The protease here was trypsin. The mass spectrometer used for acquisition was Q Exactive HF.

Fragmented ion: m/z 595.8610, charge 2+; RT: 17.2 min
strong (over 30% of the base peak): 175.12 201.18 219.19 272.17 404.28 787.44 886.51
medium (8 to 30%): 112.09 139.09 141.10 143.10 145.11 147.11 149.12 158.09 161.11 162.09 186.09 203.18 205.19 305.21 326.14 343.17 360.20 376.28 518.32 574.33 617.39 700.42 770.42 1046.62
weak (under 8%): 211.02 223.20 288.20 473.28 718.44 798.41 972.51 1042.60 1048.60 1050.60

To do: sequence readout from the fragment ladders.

The neutral mass calculated from the precursor m/z 595.8610 and charge 2+ is 1189.707 Da.

The y series is read from the C-terminus and starts from water plus a proton (19.018):
y1 175.12: +156.10 = R
y3 360.20: +185.08 = a mass that would fit A + N, or G + Q
y4 473.28: +113.08 = L/I
y5 574.33: +101.05 = T
y7 787.44: +213.11 = a mass that would fit G + R, or N + V
The last y ion falls 403.27 short of MH+, which corresponds to V with the terminal +304.21

The b ladder begins at 1.007 (a proton) and is read from the N-terminus:
b1 404.28: +403.27 = V with the terminal +304.21
b2 518.32: +114.04 = N
b3 617.39: +99.07 = V
b4 718.44: +101.05 = T

That gives [+304.2054]-VNVTL[185.08]R; these steps do not settle the rest. L is written for L/I.

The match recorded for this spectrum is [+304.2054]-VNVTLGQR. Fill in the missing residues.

185.08: GQ, 185.080 by calculation
The whole peptide comes to 1189.709 Da, against 1189.707 measured.

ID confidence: 99%
Explained peaks: 175.12 is y1, 787.44 is y7, 404.28 is b1, 518.32 is b2, 574.33 is y5, 360.20 is y3, 305.21 is intact tag, 112.09 is imm(R-NH3), 617.39 is b3, 343.17 is y3-NH3, 770.42 is y7-NH3, 158.09 is y1-NH3, 376.28 is a1, 700.42 is b4-H2O, 473.28 is y4, 718.44 is b4